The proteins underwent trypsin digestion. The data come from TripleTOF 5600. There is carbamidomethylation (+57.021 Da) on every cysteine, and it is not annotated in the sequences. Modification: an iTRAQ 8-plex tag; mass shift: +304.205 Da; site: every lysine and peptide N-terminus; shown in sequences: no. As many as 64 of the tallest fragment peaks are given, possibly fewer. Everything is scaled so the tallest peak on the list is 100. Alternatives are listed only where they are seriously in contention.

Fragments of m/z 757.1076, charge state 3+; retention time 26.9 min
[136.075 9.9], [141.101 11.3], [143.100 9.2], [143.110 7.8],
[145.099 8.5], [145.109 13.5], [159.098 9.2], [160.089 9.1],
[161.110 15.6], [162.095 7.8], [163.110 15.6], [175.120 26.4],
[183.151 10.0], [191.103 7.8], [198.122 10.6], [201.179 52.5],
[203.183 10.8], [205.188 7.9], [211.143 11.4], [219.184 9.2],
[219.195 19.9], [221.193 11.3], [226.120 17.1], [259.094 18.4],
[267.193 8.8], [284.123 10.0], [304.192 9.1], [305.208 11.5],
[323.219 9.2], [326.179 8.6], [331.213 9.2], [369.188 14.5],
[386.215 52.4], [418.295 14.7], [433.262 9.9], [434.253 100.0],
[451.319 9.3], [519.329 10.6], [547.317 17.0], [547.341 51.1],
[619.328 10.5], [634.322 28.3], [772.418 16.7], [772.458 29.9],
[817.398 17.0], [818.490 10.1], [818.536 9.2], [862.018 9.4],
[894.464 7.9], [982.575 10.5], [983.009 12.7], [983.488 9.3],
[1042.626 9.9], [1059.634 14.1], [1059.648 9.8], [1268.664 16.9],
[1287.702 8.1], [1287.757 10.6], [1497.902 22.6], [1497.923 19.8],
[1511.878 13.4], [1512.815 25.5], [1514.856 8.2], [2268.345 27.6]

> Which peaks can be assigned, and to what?
- y1, 175.120
- y4, 386.215
- y7, 1059.648
- y9, 1287.757
- y11, 1497.902
- y13²⁺, 862.018
- b1, 434.253
- b2, 547.341
- b4, 772.458
- b6, 982.575
- y4-NH3, 369.188
- y7-NH3, 1042.626

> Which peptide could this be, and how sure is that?
EIPQPLIDQLKPGGR (99%)

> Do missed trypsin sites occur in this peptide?
There are none.

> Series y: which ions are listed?
y1, y4, y7, y9, y11 and y13.

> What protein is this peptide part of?
Protein-L-isoaspartate O-methyltransferase (Ahy_B01g054088, A0A445AT92), residues 183 to 197; the same sequence is also encoded elsewhere (other genes: 1).

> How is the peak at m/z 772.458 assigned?
m/z 772.458 = b4; the first 4 residues (EIPQ), charge 1+.